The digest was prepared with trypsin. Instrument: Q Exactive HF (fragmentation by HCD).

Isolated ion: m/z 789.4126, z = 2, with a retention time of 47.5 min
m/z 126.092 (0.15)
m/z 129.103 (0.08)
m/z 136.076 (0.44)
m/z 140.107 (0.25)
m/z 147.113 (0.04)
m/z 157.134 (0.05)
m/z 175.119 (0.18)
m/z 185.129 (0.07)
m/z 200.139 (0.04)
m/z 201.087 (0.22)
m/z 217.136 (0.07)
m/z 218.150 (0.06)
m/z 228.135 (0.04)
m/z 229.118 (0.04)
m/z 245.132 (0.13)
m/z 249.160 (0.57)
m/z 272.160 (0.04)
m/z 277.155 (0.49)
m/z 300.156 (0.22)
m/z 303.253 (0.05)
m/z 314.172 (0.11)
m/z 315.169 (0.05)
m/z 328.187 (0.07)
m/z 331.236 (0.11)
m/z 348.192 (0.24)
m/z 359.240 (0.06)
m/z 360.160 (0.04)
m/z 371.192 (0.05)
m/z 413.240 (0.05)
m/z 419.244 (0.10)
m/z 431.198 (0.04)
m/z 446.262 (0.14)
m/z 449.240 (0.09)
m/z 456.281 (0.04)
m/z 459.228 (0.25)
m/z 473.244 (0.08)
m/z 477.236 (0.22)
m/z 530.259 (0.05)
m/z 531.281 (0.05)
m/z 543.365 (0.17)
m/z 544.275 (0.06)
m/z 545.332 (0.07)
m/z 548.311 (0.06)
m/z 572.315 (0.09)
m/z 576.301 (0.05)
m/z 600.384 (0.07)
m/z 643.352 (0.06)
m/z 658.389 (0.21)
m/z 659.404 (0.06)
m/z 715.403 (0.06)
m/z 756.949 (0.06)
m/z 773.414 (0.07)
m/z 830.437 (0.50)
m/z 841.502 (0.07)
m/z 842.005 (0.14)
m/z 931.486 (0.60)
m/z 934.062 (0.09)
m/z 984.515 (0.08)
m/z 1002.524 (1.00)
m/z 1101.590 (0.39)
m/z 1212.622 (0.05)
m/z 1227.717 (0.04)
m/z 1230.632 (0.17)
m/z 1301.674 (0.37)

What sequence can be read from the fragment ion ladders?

Precursor: m/z 789.4126; charge: 2+; neutral mass: 1576.811 Da.

Start at 19.018 (water plus a proton) and follow the y series from the C-terminus:
y1 175.119: +156.101 = R
y ion 359.240: +184.121 = possibly A + L/I
y ion 543.365: +184.125 = possibly A + L/I
y ion 658.389: +115.024 = D
y ion 773.414: +115.025 = D
y ion 830.437: +57.023 = G
y ion 931.486: +101.049 = T
y ion 1002.524: +71.038 = A
y ion 1101.590: +99.066 = V
y ion 1230.632: +129.042 = E
y ion 1301.674: +71.042 = A
From the final y ion to the full peptide (MH+): 276.14 = possibly L/I + Y

b ions read from the N-terminal end; the starting point is a proton (1.007):
b2 277.155: +276.148 = possibly L/I + Y
b3 348.192: +71.037 = A
b4 477.236: +129.044 = E
b5 576.301: +99.065 = V

Sequence with mass gaps: [gap 276.148]AEVATGDD[gap 184.125][gap 184.121]R.

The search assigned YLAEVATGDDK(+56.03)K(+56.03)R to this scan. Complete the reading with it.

276.148 Da is YL, whose residues add up to 276.147.
184.125 Da is K(+56.03), whose residues add up to 184.121.
184.121 Da is K(+56.03), whose residues add up to 184.121.
Total: 1576.810 Da calculated, 1576.811 Da from the precursor.

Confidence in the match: fairly confident, 90%
Annotation: 1002.52: y8, 931.49: y7, 249.16: a2, 830.44: y6, 277.16: b2, 136.08: Y immonium, 1101.59: y9, 1301.67: y11, 459.23: b4-H2O, 348.19: b3, 300.16: internal-DK(+56.03), 477.24: b4, 201.09: internal-AE, 658.39: y4, 175.12: y1, 1230.63: y10, 543.37: y3, 314.17: internal-LAE, 449.24: a4, 984.52: y8-H2O, 773.41: y5, 185.13: internal-LA, 359.24: y2, 548.31: a5, 157.13: internal-LA-CO, 1212.62: y10-H2O, 413.24: internal-LAEV, 371.19: internal-AEVA, 576.30: b5, 272.16: internal-VAT, 229.12: internal-EV